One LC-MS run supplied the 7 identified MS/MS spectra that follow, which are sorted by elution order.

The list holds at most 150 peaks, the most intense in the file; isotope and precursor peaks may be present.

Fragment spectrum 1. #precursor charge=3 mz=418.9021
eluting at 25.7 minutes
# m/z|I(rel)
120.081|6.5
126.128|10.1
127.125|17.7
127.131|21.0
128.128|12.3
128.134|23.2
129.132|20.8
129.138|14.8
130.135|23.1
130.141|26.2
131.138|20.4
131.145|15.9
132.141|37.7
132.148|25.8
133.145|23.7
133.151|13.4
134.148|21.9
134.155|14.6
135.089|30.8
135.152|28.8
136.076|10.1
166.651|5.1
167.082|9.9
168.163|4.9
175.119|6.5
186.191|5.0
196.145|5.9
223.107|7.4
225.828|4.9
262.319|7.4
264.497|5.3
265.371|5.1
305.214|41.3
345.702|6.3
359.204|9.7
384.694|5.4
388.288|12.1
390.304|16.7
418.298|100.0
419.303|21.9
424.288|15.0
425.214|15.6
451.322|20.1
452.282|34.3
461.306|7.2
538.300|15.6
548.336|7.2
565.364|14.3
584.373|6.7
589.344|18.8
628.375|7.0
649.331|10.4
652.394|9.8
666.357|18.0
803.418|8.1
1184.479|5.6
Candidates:
* [TMTpro]-FHQLSYR (95%)
Precursor mass error: +0.3 ppm
Share of listed intensity explained: 64%
Source protein: LETM1 domain-containing protein 1 (Letmd1, Q924L1)
Species: Mus musculus
Marked peaks: 175.119 y1, 425.214 y3, 538.300 y4, 666.357 y5, 803.418 y6, 452.282 b1, 589.344 b2, 359.204 b3(2+), 649.331 y5-NH3, 424.288 a1, 120.081 imm(F), 136.076 imm(Y), 305.214 cleaved tag, 126.128 reporter, 127.125 reporter, 127.131 reporter, 128.128 reporter, 128.134 reporter, 129.132 reporter, 129.138 reporter, 130.135 reporter, 130.141 reporter, 131.138 reporter, 131.145 reporter, 132.141 reporter, 132.148 reporter, 133.145 reporter, 133.151 reporter, 134.148 reporter, 134.155 reporter, 135.152 reporter

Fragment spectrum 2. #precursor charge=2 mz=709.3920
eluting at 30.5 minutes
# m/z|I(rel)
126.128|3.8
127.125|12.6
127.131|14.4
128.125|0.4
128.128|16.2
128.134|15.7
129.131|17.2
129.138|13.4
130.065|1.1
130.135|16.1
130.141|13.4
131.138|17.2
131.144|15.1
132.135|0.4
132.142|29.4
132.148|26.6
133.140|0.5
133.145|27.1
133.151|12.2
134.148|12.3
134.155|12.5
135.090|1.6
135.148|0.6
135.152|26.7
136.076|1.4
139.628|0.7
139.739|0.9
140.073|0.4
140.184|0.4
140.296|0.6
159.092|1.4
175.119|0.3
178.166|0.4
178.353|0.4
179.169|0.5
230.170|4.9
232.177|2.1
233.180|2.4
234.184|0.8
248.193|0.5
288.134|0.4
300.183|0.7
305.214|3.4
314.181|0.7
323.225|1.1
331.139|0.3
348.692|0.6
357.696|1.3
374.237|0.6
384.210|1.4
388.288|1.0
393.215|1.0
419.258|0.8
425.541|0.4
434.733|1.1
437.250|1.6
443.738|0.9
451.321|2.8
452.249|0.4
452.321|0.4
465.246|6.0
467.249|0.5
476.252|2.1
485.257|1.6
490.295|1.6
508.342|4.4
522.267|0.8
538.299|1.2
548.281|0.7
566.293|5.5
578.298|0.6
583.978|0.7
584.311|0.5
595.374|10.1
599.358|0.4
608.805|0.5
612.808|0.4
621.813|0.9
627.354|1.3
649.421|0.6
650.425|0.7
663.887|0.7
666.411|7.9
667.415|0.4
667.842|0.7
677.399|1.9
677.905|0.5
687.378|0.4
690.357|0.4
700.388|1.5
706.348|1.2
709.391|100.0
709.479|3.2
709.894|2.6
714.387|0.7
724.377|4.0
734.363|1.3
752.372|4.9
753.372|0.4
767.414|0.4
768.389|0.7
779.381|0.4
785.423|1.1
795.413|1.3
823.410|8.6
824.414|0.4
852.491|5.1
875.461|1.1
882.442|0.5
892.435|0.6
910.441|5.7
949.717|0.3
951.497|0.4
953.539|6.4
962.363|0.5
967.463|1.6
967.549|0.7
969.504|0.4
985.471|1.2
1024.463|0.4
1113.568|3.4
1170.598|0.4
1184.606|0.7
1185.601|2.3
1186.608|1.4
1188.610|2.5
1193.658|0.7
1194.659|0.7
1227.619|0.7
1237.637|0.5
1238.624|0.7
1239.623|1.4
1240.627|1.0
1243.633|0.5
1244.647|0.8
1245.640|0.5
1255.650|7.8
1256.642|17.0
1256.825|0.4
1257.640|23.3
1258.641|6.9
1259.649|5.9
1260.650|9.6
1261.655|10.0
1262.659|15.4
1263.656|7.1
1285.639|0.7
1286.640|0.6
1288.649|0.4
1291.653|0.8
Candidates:
* [TMTpro]-C[Carbamidomethyl]TWASGK[TMTpro] (99%)
Precursor mass error: +1.0 ppm
Share of listed intensity explained: 73%
Source protein: Intermembrane lipid transfer protein VPS13C (Vps13c, Q8BX70)
Species: Mus musculus
Marked peaks: 451.321 y1, 508.342 y2, 595.374 y3, 666.411 y4, 852.491 y5, 953.539 y6, 465.246 b1, 566.293 b2, 752.372 b3, 823.410 b4, 910.441 b5, 967.463 b6, 548.281 b2-H2O, 734.363 b3-H2O, 892.435 b5-H2O, 437.250 a1, 538.299 a2, 724.377 a3, 795.413 a4, 882.442 a5, 700.388 precursor-H2O(2+), 709.391 precursor(2+), 159.092 imm(W), 305.214 cleaved tag, 126.128 reporter, 127.125 reporter, 127.131 reporter, 128.125 reporter, 128.128 reporter, 128.134 reporter, 129.131 reporter, 129.138 reporter, 130.135 reporter, 130.141 reporter, 131.138 reporter, 131.144 reporter, 132.135 reporter, 132.142 reporter, 132.148 reporter, 133.140 reporter, 133.145 reporter, 133.151 reporter, 134.148 reporter, 134.155 reporter, 135.148 reporter, 135.152 reporter, 452.321 y1+i, 667.415 y4+i, 709.894 precursor(2+)+i, 753.372 b3+i, 824.414 b4+i

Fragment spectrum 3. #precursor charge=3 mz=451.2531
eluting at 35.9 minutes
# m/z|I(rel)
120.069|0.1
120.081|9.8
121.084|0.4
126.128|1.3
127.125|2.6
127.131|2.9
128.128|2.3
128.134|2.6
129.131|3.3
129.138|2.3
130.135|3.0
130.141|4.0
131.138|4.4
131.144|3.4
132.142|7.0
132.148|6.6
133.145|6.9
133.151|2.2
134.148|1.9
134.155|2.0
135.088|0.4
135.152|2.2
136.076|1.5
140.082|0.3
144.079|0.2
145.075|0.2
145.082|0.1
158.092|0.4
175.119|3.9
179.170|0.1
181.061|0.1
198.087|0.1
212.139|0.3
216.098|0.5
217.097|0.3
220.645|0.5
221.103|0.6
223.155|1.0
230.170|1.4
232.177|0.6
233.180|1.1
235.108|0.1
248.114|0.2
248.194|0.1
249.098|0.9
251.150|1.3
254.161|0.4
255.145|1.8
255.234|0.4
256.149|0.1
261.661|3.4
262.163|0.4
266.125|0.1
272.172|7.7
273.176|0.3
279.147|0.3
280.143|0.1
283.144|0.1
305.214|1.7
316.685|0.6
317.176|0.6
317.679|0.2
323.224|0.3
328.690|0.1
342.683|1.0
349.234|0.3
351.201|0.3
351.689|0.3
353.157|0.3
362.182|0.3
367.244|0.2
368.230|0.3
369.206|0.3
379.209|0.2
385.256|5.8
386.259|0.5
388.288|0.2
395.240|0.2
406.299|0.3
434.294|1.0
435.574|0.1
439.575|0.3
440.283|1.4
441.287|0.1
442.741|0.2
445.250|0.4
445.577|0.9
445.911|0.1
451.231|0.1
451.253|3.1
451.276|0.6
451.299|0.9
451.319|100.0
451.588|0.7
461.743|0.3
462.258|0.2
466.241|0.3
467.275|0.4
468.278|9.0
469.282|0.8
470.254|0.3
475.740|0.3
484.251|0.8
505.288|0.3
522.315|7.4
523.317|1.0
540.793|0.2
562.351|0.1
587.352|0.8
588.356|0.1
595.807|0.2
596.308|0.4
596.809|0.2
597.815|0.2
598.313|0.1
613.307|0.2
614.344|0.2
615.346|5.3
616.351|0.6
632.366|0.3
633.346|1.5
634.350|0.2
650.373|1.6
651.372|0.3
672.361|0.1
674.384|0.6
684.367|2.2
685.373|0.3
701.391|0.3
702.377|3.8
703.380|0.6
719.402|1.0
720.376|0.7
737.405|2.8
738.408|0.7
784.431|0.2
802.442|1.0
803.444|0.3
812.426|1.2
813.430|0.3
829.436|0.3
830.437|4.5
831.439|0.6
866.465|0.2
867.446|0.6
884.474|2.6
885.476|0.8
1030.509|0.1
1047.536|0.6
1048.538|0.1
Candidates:
* [TMTpro]-YFSQHLPR (99%)
Precursor mass error: +0.4 ppm
Share of listed intensity explained: 58%
Source protein: F-box/LRR-repeat protein 16 (Fbxl16, A2RT62)
Species: Mus musculus
Marked peaks: 175.119 y1, 272.172 y2, 385.256 y3, 522.315 y4, 261.661 y4(2+), 650.373 y5, 737.405 y6, 369.206 y6(2+), 884.474 y7, 442.741 y7(2+), 468.278 b1, 615.346 b2, 702.377 b3, 830.437 b4, 484.251 b5(2+), 540.793 b6(2+), 158.092 y1-NH3, 254.161 y2-H2O, 255.145 y2-NH3, 367.244 y3-H2O, 368.230 y3-NH3, 505.288 y4-NH3, 633.346 y5-NH3, 317.176 y5-NH3(2+), 720.376 y6-NH3, 866.465 y7-H2O, 867.446 y7-NH3, 684.367 b3-H2O, 812.426 b4-H2O, 475.740 b5-NH3(2+), 440.283 a1, 587.352 a2, 674.384 a3, 802.442 a4, 445.250 precursor-H2O(3+), 445.577 precursor-NH3(3+), 451.253 precursor(3+), 198.087 internal-SQ-H2O, 216.098 internal-SQ, 217.097 internal-FS-H2O, 223.155 internal-HL-CO, 235.108 internal-FS, 251.150 internal-HL, 266.125 internal-QH, 353.157 internal-SQH, 379.209 internal-QHL, 466.241 internal-SQHL, 120.081 imm(F), 136.076 imm(Y), 305.214 cleaved tag, 126.128 reporter, 127.125 reporter, 127.131 reporter, 128.128 reporter, 128.134 reporter, 129.131 reporter, 129.138 reporter, 130.135 reporter, 130.141 reporter, 131.138 reporter, 131.144 reporter, 132.142 reporter, 132.148 reporter, 133.145 reporter, 133.151 reporter, 134.148 reporter, 134.155 reporter, 135.152 reporter, 121.084 imm(F)+i, 256.149 y2-NH3+i, 262.163 y4(2+)+i, 273.176 y2+i, 317.679 y5-NH3(2+)+i, 386.259 y3+i, 441.287 a1+i, 445.911 precursor-NH3(3+)+i, 469.282 b1+i, 523.317 y4+i, 588.356 a2+i, 616.351 b2+i, 634.350 y5-NH3+i, 651.372 y5+i, 685.373 b3-H2O+i, 703.380 b3+i, 738.408 y6+i, 803.444 a4+i, 813.430 b4-H2O+i, 831.439 b4+i, 885.476 y7+i

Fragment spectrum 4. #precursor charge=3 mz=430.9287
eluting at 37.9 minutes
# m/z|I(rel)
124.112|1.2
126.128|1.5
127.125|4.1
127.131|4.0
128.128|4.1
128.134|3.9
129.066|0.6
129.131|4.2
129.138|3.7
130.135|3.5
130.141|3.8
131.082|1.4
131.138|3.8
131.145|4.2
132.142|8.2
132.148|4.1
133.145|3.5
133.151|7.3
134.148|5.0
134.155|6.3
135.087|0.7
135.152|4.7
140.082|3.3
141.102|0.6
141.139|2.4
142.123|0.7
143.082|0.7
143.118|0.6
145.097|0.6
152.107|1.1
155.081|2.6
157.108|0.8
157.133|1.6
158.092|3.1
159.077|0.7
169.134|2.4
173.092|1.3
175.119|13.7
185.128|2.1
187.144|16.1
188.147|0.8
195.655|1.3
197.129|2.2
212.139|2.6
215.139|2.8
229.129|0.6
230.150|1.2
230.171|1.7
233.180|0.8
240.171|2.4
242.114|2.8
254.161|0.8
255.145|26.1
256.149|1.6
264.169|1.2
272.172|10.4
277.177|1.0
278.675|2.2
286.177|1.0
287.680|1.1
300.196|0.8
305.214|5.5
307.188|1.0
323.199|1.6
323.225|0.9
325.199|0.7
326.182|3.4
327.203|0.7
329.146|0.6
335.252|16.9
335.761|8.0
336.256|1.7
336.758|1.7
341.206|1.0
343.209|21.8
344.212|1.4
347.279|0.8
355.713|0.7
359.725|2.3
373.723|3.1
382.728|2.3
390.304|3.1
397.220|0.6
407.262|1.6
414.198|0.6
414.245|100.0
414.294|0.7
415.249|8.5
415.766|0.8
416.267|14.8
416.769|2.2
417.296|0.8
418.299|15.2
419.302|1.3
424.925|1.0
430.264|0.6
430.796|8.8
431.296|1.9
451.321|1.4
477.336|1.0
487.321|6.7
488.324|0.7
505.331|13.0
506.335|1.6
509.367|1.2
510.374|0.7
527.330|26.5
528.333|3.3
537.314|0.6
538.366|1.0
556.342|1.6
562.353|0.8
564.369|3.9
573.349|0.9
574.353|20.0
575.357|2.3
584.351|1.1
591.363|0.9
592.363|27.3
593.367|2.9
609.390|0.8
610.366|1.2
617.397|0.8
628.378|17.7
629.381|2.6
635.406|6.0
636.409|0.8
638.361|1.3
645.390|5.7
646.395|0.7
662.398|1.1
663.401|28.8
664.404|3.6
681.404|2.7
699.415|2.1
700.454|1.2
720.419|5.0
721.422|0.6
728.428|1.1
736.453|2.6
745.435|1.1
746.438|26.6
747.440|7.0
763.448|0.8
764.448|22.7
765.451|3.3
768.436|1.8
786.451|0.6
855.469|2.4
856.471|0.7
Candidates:
* [TMTpro]-LSSATIAAPR (99%)
Precursor mass error: +1.1 ppm
Share of listed intensity explained: 82%
Source protein: Neurocan core protein (Ncan, P55066)
Species: Mus musculus
Marked peaks: 175.119 y1, 272.172 y2, 343.209 y3, 414.245 y4, 527.330 y5, 264.169 y5(2+), 628.378 y6, 699.415 y7, 786.451 y8, 418.299 b1, 505.331 b2, 592.363 b3, 663.401 b4, 764.448 b5, 157.108 y1-H2O, 158.092 y1-NH3, 254.161 y2-H2O, 255.145 y2-NH3, 325.199 y3-H2O, 326.182 y3-NH3, 397.220 y4-NH3, 610.366 y6-H2O, 681.404 y7-H2O, 341.206 y7-H2O(2+), 768.436 y8-H2O, 855.469 y9-H2O, 487.321 b2-H2O, 574.353 b3-H2O, 645.390 b4-H2O, 746.438 b5-H2O, 390.304 a1, 477.336 a2, 564.369 a3, 635.406 a4, 736.453 a5, 424.925 precursor-H2O(3+), 131.082 internal-SA-CO, 143.082 internal-AA, 145.097 internal-AT-CO, 155.081 internal-AT-H2O, 157.133 internal-IA-CO, 159.077 internal-SA, 173.092 internal-AT, 185.128 internal-IA, 187.144 internal-TI-CO, 197.129 internal-TI-H2O, 215.139 internal-TI, 286.177 internal-ATI, 305.214 cleaved tag, 126.128 reporter, 127.125 reporter, 127.131 reporter, 128.128 reporter, 128.134 reporter, 129.131 reporter, 129.138 reporter, 130.135 reporter, 130.141 reporter, 131.138 reporter, 131.145 reporter, 132.142 reporter, 132.148 reporter, 133.145 reporter, 133.151 reporter, 134.148 reporter, 134.155 reporter, 135.152 reporter, 188.147 internal-TI-CO+i, 256.149 y2-NH3+i, 344.212 y3+i, 415.249 y4+i, 419.302 b1+i, 488.324 b2-H2O+i, 506.335 b2+i, 528.333 y5+i, 575.357 b3-H2O+i, 593.367 b3+i, 629.381 y6+i, 636.409 a4+i, 646.395 b4-H2O+i, 664.404 b4+i, 747.440 b5-H2O+i, 765.451 b5+i, 856.471 y9-H2O+i

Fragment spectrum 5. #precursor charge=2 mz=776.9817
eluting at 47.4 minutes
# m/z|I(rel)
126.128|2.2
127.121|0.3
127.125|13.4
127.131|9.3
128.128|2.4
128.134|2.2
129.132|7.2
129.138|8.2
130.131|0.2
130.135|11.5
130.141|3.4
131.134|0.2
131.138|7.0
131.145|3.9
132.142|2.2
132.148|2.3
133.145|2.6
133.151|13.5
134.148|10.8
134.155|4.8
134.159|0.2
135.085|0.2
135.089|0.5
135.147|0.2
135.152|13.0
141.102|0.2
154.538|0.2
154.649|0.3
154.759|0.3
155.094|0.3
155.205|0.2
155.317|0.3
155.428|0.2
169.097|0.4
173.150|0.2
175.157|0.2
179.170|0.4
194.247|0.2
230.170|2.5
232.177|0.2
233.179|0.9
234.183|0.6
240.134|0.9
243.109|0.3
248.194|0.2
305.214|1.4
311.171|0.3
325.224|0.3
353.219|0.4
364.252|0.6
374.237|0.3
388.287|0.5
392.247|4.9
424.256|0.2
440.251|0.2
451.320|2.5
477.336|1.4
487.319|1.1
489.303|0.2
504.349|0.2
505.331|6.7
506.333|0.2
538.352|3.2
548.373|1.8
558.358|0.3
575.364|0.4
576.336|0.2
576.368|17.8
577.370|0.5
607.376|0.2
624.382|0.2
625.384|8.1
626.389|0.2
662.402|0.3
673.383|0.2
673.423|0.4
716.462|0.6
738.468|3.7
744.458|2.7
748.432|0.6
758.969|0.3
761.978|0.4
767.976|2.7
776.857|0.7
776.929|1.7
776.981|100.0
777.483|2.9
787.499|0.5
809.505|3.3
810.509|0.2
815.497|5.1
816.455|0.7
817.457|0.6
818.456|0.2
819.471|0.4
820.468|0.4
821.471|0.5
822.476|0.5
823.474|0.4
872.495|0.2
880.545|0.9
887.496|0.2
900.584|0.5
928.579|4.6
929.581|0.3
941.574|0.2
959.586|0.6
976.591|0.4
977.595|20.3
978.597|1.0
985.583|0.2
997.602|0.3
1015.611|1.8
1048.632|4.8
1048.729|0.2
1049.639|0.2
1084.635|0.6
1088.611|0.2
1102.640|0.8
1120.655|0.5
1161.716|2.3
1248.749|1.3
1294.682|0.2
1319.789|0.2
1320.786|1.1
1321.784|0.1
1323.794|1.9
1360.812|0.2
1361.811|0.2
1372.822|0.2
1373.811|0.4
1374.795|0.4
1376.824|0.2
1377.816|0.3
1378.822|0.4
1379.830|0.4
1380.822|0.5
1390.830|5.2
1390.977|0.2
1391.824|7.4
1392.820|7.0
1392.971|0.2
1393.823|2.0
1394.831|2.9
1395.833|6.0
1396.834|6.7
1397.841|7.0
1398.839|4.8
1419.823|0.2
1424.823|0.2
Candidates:
* [TMTpro]-SLAPAAISSK[TMTpro] (99%)
Precursor mass error: +0.5 ppm
Share of listed intensity explained: 81%
Source protein: Protein bassoon (Bsn, O88737)
Species: Mus musculus
Marked peaks: 451.320 y1, 538.352 y2, 625.384 y3, 738.468 y4, 809.505 y5, 880.545 y6, 977.595 y7, 489.303 y7(2+), 1048.632 y8, 1161.716 y9, 392.247 b1, 505.331 b2, 576.368 b3, 673.423 b4, 744.458 b5, 815.497 b6, 928.579 b7, 1015.611 b8, 1102.640 b9, 607.376 y3-H2O, 959.586 y7-H2O, 487.319 b2-H2O, 558.358 b3-H2O, 997.602 b8-H2O, 1084.635 b9-H2O, 364.252 a1, 477.336 a2, 548.373 a3, 716.462 a5, 787.499 a6, 900.584 a7, 767.976 precursor-H2O(2+), 776.981 precursor(2+), 141.102 internal-AP-CO, 169.097 internal-AP, 240.134 internal-APA, 311.171 internal-APAA, 353.219 internal-LAPA, 440.251 internal-PAAIS, 305.214 cleaved tag, 126.128 reporter, 127.121 reporter, 127.125 reporter, 127.131 reporter, 128.128 reporter, 128.134 reporter, 129.132 reporter, 129.138 reporter, 130.131 reporter, 130.135 reporter, 130.141 reporter, 131.134 reporter, 131.138 reporter, 131.145 reporter, 132.142 reporter, 132.148 reporter, 133.145 reporter, 133.151 reporter, 134.148 reporter, 134.155 reporter, 134.159 reporter, 135.147 reporter, 135.152 reporter, 506.333 b2+i, 577.370 b3+i, 626.389 y3+i, 777.483 precursor(2+)+i, 810.509 y5+i, 929.581 b7+i, 978.597 y7+i, 1049.639 y8+i

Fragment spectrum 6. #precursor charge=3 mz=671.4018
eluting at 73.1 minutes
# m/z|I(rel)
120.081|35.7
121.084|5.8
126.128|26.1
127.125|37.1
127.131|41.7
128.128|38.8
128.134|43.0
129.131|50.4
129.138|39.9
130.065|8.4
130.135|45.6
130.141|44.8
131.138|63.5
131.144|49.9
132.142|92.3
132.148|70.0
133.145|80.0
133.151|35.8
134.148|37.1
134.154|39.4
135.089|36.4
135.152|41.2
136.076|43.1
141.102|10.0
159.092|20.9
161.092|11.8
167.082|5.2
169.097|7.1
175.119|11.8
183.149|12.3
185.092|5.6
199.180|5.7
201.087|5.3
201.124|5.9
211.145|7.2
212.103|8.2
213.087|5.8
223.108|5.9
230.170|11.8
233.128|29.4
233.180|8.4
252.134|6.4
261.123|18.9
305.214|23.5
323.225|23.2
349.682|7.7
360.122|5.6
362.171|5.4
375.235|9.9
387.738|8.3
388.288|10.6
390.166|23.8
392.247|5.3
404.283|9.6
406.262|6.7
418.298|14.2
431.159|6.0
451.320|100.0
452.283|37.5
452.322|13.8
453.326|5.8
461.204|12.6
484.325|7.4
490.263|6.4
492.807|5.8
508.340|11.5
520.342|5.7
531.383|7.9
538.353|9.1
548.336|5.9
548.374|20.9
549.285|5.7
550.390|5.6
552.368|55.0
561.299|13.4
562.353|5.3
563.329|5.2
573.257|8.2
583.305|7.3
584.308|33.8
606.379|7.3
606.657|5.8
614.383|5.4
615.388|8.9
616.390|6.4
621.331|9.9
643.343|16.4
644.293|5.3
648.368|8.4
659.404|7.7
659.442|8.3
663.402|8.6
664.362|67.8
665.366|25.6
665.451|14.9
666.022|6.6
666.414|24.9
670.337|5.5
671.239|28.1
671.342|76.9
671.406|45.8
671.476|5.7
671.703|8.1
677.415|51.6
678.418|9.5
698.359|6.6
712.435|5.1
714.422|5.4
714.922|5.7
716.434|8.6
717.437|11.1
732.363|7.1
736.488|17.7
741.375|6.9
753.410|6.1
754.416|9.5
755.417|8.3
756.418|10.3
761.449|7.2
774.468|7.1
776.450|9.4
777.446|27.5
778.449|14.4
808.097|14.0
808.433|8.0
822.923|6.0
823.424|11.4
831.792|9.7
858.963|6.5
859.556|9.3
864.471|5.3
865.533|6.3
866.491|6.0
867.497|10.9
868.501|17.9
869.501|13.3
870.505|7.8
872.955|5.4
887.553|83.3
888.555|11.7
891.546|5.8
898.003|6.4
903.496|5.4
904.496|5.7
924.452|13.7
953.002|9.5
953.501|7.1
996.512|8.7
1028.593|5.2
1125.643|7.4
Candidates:
* [TMTpro]-TISAPLPYEALTK[TMTpro] (99%)
Precursor mass error: -0.7 ppm
Share of listed intensity explained: 56%
Source protein: Phosphorylase b kinase regulatory subunit alpha, skeletal muscle isoform (Phka1, P18826)
Species: Mus musculus
Marked peaks: 451.320 y1, 552.368 y2, 665.451 y3, 736.488 y4, 865.533 y5, 1028.593 y6, 1125.643 y7, 563.329 y7(2+), 406.262 b1, 606.379 b3, 677.415 b4, 774.468 b5, 887.553 b6, 659.404 b4-H2O, 859.556 a6, 671.406 precursor(3+), 390.166 internal-PYE, 461.204 internal-PYEA, 671.342 internal-PLPYEA, 136.076 imm(Y), 305.214 cleaved tag, 126.128 reporter, 127.125 reporter, 127.131 reporter, 128.128 reporter, 128.134 reporter, 129.131 reporter, 129.138 reporter, 130.135 reporter, 130.141 reporter, 131.138 reporter, 131.144 reporter, 132.142 reporter, 132.148 reporter, 133.145 reporter, 133.151 reporter, 134.148 reporter, 134.154 reporter, 135.152 reporter, 452.322 y1+i, 453.326 y1+2i, 678.418 b4+i, 888.555 b6+i

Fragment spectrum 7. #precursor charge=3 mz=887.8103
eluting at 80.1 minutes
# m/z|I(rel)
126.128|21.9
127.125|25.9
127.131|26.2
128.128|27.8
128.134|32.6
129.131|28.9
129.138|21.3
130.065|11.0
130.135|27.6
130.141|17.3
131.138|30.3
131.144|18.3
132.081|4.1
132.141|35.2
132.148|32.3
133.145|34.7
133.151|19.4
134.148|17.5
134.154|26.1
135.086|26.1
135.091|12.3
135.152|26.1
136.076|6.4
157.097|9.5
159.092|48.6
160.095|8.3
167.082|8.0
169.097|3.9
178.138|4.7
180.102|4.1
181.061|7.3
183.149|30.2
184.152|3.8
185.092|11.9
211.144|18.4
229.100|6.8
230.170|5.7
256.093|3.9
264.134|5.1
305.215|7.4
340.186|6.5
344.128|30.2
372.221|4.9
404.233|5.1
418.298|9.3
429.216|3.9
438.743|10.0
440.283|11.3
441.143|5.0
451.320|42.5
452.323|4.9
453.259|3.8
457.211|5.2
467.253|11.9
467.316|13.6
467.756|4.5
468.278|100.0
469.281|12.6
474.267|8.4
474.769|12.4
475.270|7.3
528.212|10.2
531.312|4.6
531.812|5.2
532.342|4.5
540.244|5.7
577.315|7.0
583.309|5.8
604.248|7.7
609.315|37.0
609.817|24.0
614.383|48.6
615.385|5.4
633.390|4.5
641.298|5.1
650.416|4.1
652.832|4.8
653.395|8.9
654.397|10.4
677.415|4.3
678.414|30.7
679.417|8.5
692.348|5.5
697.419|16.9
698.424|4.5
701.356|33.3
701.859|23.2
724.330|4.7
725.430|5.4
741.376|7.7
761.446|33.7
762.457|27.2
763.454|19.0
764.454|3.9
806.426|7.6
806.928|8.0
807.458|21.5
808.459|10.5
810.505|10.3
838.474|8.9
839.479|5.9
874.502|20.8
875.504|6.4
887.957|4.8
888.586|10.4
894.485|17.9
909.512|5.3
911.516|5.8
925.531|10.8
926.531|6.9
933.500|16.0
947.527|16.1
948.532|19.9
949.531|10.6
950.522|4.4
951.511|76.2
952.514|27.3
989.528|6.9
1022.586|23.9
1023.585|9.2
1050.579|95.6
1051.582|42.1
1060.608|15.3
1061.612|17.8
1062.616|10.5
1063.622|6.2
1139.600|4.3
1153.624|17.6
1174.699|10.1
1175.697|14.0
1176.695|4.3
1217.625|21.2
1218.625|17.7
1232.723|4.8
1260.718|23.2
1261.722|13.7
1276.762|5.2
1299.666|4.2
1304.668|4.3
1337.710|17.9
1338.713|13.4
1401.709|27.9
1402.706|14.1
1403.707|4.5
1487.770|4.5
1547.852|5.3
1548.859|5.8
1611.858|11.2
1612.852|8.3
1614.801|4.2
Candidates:
* [TMTpro]-YPLESGVPLPSPMDLM[Oxidation]YK[TMTpro] (99%)
Precursor mass error: -0.0 ppm
Share of listed intensity explained: 74%
Marked peaks: 451.320 y1, 614.383 y2, 874.502 y4, 989.528 y5, 1217.625 y7, 609.315 y7(2+), 652.832 y8(2+), 1401.709 y9, 701.356 y9(2+), 1611.858 y11, 806.426 y11(2+), 468.278 b1, 678.414 b3, 807.458 b4, 894.485 b5, 951.511 b6, 1050.579 b7, 1260.718 b9, 697.419 y3-CH4SO, 810.505 y4-CH4SO, 925.531 y5-CH4SO, 1153.624 y7-CH4SO, 577.315 y7-CH4SO(2+), 1337.710 y9-CH4SO, 692.348 y9-H2O(2+), 1547.852 y11-CH4SO, 933.500 b6-H2O, 440.283 a1, 650.416 a3, 1022.586 a7, 1232.723 a9, 157.097 internal-GV, 167.082 internal-PS-H2O, 183.149 internal-PL-CO, 185.092 internal-PS, 211.144 internal-PL, 229.100 internal-PM, 340.186 internal-PLE, 344.128 internal-PMD, 457.211 internal-PMDL, 528.212 internal-PSPMD, 583.309 internal-PLESGV, 604.248 internal-PMDLM[Oxidation], 641.298 internal-PSPMDL, 136.076 imm(Y), 305.215 cleaved tag, 126.128 reporter, 127.125 reporter, 127.131 reporter, 128.128 reporter, 128.134 reporter, 129.131 reporter, 129.138 reporter, 130.135 reporter, 130.141 reporter, 131.138 reporter, 131.144 reporter, 132.141 reporter, 132.148 reporter, 133.145 reporter, 133.151 reporter, 134.148 reporter, 134.154 reporter, 135.152 reporter, 184.152 internal-PL-CO+i, 452.323 y1+i, 469.281 b1+i, 609.817 y7(2+)+i, 615.385 y2+i, 679.417 b3+i, 698.424 y3-CH4SO+i, 701.859 y9(2+)+i, 806.928 y11(2+)+i, 808.459 b4+i, 875.504 y4+i, 926.531 y5-CH4SO+i, 952.514 b6+i, 1023.585 a7+i, 1051.582 b7+i, 1218.625 y7+i, 1261.722 b9+i, 1338.713 y9-CH4SO+i, 1402.706 y9+i, 1403.707 y9+2i, 1548.859 y11-CH4SO+i, 1612.852 y11+i

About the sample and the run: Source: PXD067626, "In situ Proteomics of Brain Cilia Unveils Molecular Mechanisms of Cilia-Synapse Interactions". The material is from Mus musculus. Sample conditions: extract: streptavidin-enriched biotinylated proteins; fraction: fraction 9. Digestion enzyme: trypsin. Fragmentation technique: HCD.